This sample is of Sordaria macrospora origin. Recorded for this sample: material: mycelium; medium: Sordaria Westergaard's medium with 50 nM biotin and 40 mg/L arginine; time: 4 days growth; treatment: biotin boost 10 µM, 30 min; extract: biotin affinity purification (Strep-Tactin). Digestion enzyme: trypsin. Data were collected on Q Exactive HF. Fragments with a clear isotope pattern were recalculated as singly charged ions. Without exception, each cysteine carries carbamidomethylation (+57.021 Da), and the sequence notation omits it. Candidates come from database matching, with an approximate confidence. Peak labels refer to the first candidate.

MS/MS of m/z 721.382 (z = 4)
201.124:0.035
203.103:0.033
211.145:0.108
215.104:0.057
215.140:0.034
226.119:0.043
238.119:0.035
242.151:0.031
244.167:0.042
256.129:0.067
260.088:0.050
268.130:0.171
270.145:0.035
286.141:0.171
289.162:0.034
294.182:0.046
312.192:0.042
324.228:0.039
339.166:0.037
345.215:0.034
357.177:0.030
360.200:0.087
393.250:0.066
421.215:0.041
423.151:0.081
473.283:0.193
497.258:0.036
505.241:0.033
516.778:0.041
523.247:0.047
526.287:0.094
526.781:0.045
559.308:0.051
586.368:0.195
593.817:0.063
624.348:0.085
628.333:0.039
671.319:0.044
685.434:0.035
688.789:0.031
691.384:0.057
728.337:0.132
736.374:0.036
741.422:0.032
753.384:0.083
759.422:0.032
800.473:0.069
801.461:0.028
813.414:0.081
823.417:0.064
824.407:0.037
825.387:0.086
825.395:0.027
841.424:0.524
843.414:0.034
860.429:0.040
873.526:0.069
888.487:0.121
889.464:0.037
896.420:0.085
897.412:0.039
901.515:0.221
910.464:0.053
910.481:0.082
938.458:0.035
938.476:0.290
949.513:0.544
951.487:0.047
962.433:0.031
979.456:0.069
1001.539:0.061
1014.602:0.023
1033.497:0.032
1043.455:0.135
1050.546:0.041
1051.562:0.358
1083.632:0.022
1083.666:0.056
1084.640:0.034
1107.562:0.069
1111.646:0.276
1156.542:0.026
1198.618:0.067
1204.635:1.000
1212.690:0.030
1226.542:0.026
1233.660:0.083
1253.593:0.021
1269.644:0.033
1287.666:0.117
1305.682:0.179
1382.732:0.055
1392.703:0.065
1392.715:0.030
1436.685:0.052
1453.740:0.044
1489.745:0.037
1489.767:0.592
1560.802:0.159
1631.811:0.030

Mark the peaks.
624.348 -> y5; 753.384 -> y6 +E; 949.513 -> y8 +PV; 1204.635 -> y11 +PGT; 1305.682 -> y12 +T; 1392.715 -> y13 +S; 1489.767 -> y14 +P; 497.258 -> y14³⁺; 1560.802 -> y15 +A; 671.319 -> b6; 728.337 -> b7 +G; 841.424 -> b8 +L; 421.215 -> b8²⁺; 938.476 -> b9 +P; 1051.562 -> b10 +I; 526.287 -> b10²⁺; 516.778 -> y9-H2O²⁺; 593.817 -> y11-H2O²⁺; 1287.666 -> y12-H2O; 823.417 -> b8-H2O; 1233.660 -> b12-H2O; 910.481 -> a9; 201.124 -> int. LS; 211.145 -> int. LP; 238.119 -> int. APS-H2O; 256.129 -> int. APS; 268.130 -> int. PST-H2O; 286.141 -> int. PST; 324.228 -> int. LPI; 357.177 -> int. APST

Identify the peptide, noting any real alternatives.
1. LGHSEFGLPILSAAPSTPGTPVESSFKR - 99%

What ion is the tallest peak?
Peak at m/z 1204.635, assigned y11: the last 11 residues (PGTPVESSFKR), charge 1+.

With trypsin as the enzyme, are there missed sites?
Cleavage was missed after K27, for a total of 1.

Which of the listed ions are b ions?
b6, b7, b8, b9 and b10.